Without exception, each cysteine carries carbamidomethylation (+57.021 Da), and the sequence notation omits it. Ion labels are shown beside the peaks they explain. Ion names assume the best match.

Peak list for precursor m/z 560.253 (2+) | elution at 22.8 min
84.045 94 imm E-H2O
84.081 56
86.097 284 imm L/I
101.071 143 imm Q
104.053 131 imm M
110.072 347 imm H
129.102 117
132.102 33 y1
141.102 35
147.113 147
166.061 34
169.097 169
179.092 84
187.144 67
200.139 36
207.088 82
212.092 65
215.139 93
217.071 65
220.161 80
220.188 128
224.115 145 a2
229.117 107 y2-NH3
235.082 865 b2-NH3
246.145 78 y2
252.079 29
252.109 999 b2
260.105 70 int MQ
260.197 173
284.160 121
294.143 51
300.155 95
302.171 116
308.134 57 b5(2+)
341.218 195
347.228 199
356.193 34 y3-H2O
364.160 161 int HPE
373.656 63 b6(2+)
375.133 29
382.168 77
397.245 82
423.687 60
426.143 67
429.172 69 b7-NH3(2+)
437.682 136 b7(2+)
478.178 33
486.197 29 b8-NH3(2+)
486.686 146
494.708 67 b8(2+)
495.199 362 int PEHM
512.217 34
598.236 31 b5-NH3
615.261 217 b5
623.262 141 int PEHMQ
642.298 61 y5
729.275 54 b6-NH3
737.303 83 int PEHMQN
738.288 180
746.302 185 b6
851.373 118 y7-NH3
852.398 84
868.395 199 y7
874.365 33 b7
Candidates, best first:
#1 NHPEHMQNL (very high)
Modified residues: none; Formula: C46H70N16O15S; Calculated mass: 1118.4927 Da; Intensity explained: 64%; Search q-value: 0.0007; Protein match: Isoform GPDH-1 of Glycerol-3-phosphate dehydrogenase [NAD(+)], cytoplasmic (Gpdh1, P13706-2); Residues: 345-353; Observed mass: 1118.491 Da; Residues the ladder does not order: N1-H2, P3-E4

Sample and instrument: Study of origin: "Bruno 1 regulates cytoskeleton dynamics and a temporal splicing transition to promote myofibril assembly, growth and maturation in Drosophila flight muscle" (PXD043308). Organism of origin: Drosophila melanogaster. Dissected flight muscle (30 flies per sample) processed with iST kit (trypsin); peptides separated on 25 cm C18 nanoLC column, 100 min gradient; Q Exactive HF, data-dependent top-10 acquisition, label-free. Conditions of this sample: material: flight muscle. Enzyme used for proteolysis: trypsin. Instrument: Q Exactive HF, HCD.